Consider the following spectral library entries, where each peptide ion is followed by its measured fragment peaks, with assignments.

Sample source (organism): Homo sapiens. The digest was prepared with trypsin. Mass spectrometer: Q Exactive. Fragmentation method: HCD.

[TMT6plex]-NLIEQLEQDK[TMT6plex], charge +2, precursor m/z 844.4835
136.0758 (7) 176.1598 (7) 188.1596 (8) 230.1702 (100)(intact tag) 248.1806 (9) 316.2190 (9)(a1) 344.2131 (60)(b1) 376.2757 (77)(y1)
429.3023 (23)(a2) 457.2975 (64)(b2) 473.2572 (6) 491.3026 (14)(y2) 542.3865 (6)(a3) 570.3814 (32)(b3) 619.3615 (20)(y3) 620.3243 (10)
671.4278 (6)(a4) 691.3619 (15) 699.4247 (35)(b4) 716.4507 (6) 748.4040 (22)(y4) 790.4296 (9) 799.4893 (7)(a5) 827.4833 (30)(b5)
835.4796 (6)(precursor-H2O++) 835.9730 (13)(precursor-NH3++) 861.4890 (16)(y5) 920.4760 (6) 940.5674 (15)(b6) 972.5205 (7)(y6-NH3) 989.5465 (13)(y6) 1069.6108 (13)(b7)
1100.5776 (6)(y7-H2O) 1118.5894 (19)(y7) 1231.6729 (12)(y8) 1312.6941 (13)(b9) 1344.7511 (8)(y9) 1529.8378 (8) 1530.8373 (19) 1533.8433 (13)
Match probability: 99%

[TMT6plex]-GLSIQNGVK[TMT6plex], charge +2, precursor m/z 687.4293
120.0811 (4) 173.1497 (5) 175.1188 (6) 188.1593 (5) 230.1702 (100)(intact tag) 248.1805 (34) 287.1917 (25)(b1) 343.2545 (13)
372.2808 (18)(a2) 376.2758 (49)(y1) 400.2769 (22)(b2) 414.7549 (6) 433.2973 (12) 469.2984 (6)(b3-H2O) 474.2402 (6) 475.3454 (6)(y2)
487.3076 (36)(b3) 532.3660 (24)(y3) 541.7991 (10) 544.3626 (7) 572.3986 (11)(a4) 600.3915 (18)(b4) 646.4102 (14)(y4) 666.6689 (4)
678.9158 (12)(precursor-NH3++) 706.3534 (4) 728.4503 (16)(b5) 757.4410 (9)(y5-NH3) 774.4656 (17)(y5) 842.4947 (14)(b6) 887.5521 (4)(y6) 899.5117 (13)(b7)
974.5828 (15)(y7) 998.5848 (14)(b8) 1144.6880 (8) 1215.7256 (18) 1216.7299 (20) 1217.7173 (25) 1218.7384 (13) 1219.7345 (18)
Match probability: 99%